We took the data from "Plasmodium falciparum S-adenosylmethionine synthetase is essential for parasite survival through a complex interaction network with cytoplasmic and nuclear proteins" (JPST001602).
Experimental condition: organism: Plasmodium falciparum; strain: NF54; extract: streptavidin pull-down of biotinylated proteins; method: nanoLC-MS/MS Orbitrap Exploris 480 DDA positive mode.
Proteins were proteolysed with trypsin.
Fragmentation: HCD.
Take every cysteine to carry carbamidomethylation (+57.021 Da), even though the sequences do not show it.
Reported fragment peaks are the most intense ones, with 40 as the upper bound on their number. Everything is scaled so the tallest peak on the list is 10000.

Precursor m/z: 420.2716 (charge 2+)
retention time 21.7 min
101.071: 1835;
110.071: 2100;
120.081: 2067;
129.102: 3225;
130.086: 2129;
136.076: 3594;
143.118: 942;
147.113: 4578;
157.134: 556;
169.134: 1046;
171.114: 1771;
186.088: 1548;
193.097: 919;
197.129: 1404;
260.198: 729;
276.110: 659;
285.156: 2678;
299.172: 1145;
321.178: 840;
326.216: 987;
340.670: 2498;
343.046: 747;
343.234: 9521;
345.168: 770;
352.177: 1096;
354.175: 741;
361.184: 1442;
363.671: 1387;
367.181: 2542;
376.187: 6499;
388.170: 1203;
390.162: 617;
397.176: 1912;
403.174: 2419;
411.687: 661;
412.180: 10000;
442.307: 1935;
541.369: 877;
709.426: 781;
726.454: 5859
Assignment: IGQVVPVK
Conf.: firm, 99%
Also possible: n/a
Elemental formula: C39H70N10O10 | Calculated mass: 838.5276 Da | Error: +1.2 ppm | Intensity explained: 42% | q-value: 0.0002 | Order not shown by the fragments: P6-V7
Interpreted peaks: 147.113 -> y1 | 343.234 -> y3 | 442.307 -> y4 | 541.369 -> y5 | 726.454 -> y7 | 171.114 -> b2 | 299.172 -> b3 | 129.102 -> y1-H2O | 130.086 -> y1-NH3 | 709.426 -> y7-NH3 | 143.118 -> a2 | 285.156 -> int GQV | 101.071 -> immonium Q